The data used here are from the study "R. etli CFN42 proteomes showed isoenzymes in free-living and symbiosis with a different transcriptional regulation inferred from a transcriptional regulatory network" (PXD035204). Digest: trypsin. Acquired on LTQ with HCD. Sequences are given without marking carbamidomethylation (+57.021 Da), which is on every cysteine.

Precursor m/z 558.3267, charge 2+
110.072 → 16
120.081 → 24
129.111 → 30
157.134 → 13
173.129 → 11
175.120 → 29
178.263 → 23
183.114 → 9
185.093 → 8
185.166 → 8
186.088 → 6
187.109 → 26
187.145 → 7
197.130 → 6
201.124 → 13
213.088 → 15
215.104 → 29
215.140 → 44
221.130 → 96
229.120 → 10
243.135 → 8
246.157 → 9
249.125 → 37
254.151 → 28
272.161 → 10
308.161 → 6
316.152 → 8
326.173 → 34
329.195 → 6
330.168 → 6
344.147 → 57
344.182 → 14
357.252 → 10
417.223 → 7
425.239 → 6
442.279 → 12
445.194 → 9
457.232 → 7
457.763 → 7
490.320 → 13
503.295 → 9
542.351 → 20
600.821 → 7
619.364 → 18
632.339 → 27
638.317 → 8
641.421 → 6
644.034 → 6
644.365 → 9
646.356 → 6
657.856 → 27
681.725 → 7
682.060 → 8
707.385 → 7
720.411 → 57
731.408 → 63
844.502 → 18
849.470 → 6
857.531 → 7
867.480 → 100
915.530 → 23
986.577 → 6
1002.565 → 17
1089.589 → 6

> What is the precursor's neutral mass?
1114.639 Da, the result of (m/z minus 1.00728) times 2.

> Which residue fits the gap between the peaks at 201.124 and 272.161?
Taking the difference yields 71.037, in agreement with alanine (A), residue mass 71.037.

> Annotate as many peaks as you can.
173.129: a2+, 175.120: y1+, 183.114: b2-H2O+, 201.124: b2+, 254.151: b3-H2O+, 272.161: b3+, 308.161: y5-NH3++, 503.295: y4+, 632.339: y5+, 731.408: y6+, 915.530: y8+, 1002.565: y9+

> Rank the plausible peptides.
LSAIVEQVTR (very strong)

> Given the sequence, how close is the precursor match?
Calculated m/z: 558.3246; error: +3.8 ppm.